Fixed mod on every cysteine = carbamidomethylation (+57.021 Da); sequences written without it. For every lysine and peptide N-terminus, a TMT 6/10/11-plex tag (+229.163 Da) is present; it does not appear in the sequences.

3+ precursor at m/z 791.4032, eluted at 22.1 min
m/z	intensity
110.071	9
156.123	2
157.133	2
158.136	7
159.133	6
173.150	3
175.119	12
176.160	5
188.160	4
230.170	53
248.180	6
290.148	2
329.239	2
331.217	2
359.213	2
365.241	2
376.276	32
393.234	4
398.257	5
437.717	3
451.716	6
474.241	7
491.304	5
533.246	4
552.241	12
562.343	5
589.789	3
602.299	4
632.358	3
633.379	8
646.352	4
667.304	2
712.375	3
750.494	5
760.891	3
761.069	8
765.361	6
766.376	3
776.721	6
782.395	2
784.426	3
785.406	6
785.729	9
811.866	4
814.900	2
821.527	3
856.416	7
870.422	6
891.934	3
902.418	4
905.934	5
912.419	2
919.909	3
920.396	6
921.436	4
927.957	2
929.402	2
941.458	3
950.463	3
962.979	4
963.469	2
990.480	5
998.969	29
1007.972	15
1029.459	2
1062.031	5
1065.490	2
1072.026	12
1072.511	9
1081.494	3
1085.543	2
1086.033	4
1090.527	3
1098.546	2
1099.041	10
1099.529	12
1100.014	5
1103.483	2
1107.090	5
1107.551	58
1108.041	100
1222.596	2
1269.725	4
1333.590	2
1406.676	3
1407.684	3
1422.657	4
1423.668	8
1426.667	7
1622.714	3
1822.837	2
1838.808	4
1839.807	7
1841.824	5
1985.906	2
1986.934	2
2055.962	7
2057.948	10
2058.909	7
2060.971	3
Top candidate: YKAAFTECCQAADK plus a sodium ion in place of a proton (+21.982 Da), site not determined, 90%
From protein: Albumin (ALB, P02768)
Species: Homo sapiens
Precursor neutral mass: 2371.188 Da
Identified fragments:
m/z 230.170: tag ion
m/z 376.276: y1
m/z 998.969: b13^2+
m/z 785.729: prec-NH3^3+
m/z 633.379: y4
m/z 870.422: b10^2+
m/z 785.406: prec-H2O^3+
m/z 750.494: b2
m/z 562.343: y3
m/z 491.304: y2
m/z 990.480: y13^2+
m/z 905.934: b11^2+
m/z 811.866: y12^2+
m/z 646.352: b7^2+
m/z 393.234: b1
m/z 1622.714: y12
m/z 941.458: b12^2+
m/z 821.527: b3
m/z 1081.494: y7
m/z 1333.590: y9
m/z 365.241: a1
m/z 290.148: int AAF

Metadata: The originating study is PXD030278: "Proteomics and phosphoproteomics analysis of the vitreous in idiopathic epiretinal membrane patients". The sample originates from Homo sapiens. Conditions of this sample: material: vitreous humor. Enzymatic digestion was performed using trypsin. Acquisition: HCD on Orbitrap Exploris 480.